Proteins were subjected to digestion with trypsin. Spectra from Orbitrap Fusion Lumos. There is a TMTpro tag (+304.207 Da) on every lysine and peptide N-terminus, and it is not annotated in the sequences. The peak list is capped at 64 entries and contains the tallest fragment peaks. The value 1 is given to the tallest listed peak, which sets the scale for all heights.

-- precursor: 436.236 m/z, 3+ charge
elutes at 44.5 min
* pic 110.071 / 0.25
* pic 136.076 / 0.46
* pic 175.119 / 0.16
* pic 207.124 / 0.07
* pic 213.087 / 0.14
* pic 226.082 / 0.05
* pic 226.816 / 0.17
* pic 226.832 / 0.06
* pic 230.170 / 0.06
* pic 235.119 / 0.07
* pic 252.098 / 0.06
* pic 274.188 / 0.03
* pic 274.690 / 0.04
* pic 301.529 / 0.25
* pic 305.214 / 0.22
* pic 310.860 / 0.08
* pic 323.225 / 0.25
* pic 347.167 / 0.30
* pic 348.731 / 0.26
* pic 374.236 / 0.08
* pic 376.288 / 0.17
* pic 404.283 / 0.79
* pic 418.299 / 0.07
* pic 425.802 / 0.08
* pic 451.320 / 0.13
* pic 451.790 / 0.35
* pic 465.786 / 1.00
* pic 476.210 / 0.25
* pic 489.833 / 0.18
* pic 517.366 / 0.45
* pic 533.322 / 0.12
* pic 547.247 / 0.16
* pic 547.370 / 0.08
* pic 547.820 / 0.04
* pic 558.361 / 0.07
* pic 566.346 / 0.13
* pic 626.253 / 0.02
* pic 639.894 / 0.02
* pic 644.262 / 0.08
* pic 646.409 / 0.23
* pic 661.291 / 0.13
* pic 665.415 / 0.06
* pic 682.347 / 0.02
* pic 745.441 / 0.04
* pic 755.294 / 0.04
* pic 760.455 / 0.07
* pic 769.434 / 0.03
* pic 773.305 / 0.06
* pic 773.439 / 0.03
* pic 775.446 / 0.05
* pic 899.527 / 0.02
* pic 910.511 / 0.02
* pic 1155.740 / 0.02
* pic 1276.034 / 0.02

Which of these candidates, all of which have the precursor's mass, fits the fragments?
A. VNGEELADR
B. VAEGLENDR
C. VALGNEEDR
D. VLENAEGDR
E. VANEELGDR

D; VLENAEGDR.

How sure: 0.99
Assignments:
y1: 175.12
whole tag: 305.21
y3: 347.17
a1: 376.29
b1: 404.28
y4: 476.21
b2: 517.37
y5: 547.25
y6-NH3: 644.26
b3: 646.41
y6: 661.29
b4: 760.46
y7-NH3: 773.31